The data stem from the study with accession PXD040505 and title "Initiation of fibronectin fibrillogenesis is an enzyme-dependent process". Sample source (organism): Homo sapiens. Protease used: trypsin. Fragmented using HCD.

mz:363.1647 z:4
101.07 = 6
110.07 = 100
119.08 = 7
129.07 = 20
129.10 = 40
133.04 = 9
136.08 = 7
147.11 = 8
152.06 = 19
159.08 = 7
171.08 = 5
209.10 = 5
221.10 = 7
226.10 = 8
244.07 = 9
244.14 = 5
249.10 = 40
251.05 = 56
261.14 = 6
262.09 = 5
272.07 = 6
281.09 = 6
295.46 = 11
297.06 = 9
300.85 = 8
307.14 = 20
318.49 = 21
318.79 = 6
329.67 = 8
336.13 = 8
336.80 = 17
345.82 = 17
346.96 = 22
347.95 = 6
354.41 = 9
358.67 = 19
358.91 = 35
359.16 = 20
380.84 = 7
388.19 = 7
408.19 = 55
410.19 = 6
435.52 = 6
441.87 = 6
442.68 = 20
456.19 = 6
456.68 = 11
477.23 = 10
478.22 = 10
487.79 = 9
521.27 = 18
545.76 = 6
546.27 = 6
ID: QC(cam)AHHGTHITC(cam)K, 0.90
Mods: carbamidomethylation on C2 and carbamidomethylation on C11; Molecular formula: C58H92N22O18S2; Error: -7.2 ppm; Protein: Lysyl oxidase homolog 3 (LOXL3, P58215); Species: Homo sapiens; Specificity: one end was not made by the enzyme; Order not fixed by the main ion series: Q1-A3, H5-T7
Ion assignments:
101.07 = 6 a1
110.07 = 100 imm. H
119.08 = 7 n/a
129.07 = 20 n/a
129.10 = 40 y1-H2O
133.04 = 9 imm. C(cam)
136.08 = 7 n/a
147.11 = 8 y1
152.06 = 19 n/a
159.08 = 7 int(GT)
171.08 = 5 n/a
209.10 = 5 int(AH)
221.10 = 7 n/a
226.10 = 8 n/a
244.07 = 9 int(TC(cam)-H2O)
244.14 = 5 n/a
249.10 = 40 b4++
251.05 = 56 n/a
261.14 = 6 y4++
262.09 = 5 int(TC(cam))
272.07 = 6 b2-NH3
281.09 = 6 n/a
295.46 = 11 n/a
297.06 = 9 n/a
300.85 = 8 n/a
307.14 = 20 y2
318.49 = 21 y8+++
318.79 = 6 n/a
329.67 = 8 y5++
336.13 = 8 n/a
336.80 = 17 n/a
345.82 = 17 n/a
346.96 = 22 n/a
347.95 = 6 n/a
354.41 = 9 n/a
358.67 = 19 parent-H2O++++
358.91 = 35 parent-NH3++++
359.16 = 20 parent-NH3++++ isotope
380.84 = 7 n/a
388.19 = 7 n/a
408.19 = 55 y3
410.19 = 6 n/a
435.52 = 6 n/a
441.87 = 6 n/a
442.68 = 20 n/a
456.19 = 6 b8-H2O++
456.68 = 11 b8-NH3++
477.23 = 10 y8++
478.22 = 10 n/a
487.79 = 9 n/a
521.27 = 18 y4
545.76 = 6 y9++
546.27 = 6 y9++ isotope